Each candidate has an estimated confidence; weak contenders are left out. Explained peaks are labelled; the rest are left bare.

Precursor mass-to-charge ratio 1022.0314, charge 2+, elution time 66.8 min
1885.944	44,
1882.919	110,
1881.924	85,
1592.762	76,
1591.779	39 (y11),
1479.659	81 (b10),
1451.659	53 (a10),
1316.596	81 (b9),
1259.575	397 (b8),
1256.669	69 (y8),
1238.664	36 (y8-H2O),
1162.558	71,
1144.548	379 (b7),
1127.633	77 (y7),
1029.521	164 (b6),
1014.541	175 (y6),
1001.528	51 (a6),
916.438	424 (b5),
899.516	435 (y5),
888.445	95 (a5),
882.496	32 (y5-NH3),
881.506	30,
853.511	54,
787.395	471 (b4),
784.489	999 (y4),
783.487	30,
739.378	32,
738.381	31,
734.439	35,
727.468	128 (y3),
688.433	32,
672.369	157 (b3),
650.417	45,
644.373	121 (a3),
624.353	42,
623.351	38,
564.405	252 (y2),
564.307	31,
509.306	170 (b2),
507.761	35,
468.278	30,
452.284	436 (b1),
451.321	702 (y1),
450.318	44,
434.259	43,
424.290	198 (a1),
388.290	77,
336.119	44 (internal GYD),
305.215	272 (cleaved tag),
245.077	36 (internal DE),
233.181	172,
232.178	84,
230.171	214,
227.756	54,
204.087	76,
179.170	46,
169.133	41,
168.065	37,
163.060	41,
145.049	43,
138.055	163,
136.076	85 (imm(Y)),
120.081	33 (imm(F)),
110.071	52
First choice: [TMTpro]-FGYDEIDN[Deamidated]GYLK[TMTpro]
Conf.: 0.99
Alternatives: n/a
Theoretical neutral mass: 2042.0494 Da; Precursor mass error: -0.5 ppm; Matched intensity: 77%; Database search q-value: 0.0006; Protein match: Peroxisomal acyl-coenzyme A oxidase 1 (ACOX1, Q15067); Organism: Homo sapiens

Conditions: The sample comes from Homo sapiens. Recorded for this sample: material: cells. Enzyme: trypsin. Which fragmentation method? HCD.